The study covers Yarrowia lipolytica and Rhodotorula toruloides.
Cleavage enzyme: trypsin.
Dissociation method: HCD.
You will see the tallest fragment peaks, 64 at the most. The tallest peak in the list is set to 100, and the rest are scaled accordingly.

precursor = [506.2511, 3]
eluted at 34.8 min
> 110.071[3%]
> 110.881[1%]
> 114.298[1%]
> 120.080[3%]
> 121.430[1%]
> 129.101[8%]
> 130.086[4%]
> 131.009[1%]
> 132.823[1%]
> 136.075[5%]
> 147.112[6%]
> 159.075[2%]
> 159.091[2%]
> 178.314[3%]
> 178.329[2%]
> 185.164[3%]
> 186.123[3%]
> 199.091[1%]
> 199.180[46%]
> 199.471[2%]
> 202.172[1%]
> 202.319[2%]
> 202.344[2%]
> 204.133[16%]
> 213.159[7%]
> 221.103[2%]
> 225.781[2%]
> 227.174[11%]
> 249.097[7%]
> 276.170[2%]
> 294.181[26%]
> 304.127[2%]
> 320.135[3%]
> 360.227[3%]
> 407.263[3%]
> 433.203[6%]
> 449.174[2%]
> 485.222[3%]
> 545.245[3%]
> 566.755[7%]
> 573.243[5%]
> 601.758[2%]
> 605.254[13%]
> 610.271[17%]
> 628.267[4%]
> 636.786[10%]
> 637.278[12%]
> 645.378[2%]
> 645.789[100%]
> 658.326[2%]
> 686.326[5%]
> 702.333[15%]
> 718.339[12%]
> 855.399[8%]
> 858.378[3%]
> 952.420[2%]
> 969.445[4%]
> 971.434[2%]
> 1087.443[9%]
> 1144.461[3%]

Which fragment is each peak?
110.071 imm H, 129.101 y1-H2O, 130.086 y1-NH3, 136.075 imm Y, 147.112 y1, 159.075 int(AS), 186.123 y2-H2O, 199.180 a2, 204.133 y2, 227.174 b2, 433.203 y4, 485.222 y9²⁺, 566.755 y10²⁺, 601.758 y11-NH3²⁺, 605.254 y6, 610.271 y11²⁺, 636.786 y12-H2O²⁺, 637.278 y12-NH3²⁺, 645.789 y12²⁺, 702.333 y13²⁺, 718.339 y7, 855.399 y8, 952.420 y9-NH3, 969.445 y9

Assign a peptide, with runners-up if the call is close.
LIASYNHLGN(deam)NDGK - 95%